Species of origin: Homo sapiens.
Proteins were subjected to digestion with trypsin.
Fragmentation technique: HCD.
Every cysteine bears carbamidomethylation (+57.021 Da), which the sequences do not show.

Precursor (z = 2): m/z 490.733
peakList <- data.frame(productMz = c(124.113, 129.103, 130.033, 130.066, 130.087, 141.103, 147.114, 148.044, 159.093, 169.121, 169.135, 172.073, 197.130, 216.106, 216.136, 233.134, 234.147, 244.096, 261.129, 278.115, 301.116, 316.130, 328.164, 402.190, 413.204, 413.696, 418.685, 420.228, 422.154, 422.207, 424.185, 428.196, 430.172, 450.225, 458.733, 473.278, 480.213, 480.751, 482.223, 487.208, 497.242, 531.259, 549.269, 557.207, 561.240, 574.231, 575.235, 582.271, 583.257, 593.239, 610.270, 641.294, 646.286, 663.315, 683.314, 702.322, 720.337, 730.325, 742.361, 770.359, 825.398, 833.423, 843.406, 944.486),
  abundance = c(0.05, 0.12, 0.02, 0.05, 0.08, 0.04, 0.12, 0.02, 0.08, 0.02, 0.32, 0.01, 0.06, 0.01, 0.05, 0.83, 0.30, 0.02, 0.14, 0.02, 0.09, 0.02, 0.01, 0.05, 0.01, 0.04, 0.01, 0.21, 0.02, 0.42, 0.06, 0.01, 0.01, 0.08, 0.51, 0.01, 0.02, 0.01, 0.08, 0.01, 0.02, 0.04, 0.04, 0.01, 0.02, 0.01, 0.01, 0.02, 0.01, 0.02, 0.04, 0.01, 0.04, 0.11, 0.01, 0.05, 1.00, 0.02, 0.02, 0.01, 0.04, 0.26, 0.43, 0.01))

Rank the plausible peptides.
- M(ox)LGNEWSK | firm, 99%

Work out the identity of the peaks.
720.34 y6, 233.13 a2, 458.73 prec-CH4SO 2+, 234.15 y2, 833.42 y7, 420.23 y3, 261.13 b2, 129.10 y1-H2O, 147.11 y1, 663.32 y5, 301.12 internal-GNE, 159.09 immonium W, 482.22 prec-NH3 2+, 130.09 y1-NH3, 197.13 b2-CH4SO, 702.32 y6-H2O, 216.14 y2-H2O, 549.27 y4, 531.26 y4-H2O, 646.29 y5-NH3, 497.24 b5-CH4SO, 561.24 b5, 316.13 internal-EW, 244.10 internal-NE, 172.07 internal-GN

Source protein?
High mobility group protein 20A (HMG20A, Q9NP66), residues 136 to 143.

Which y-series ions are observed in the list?
y1, y2, y3, y4, y5, y6 and y7.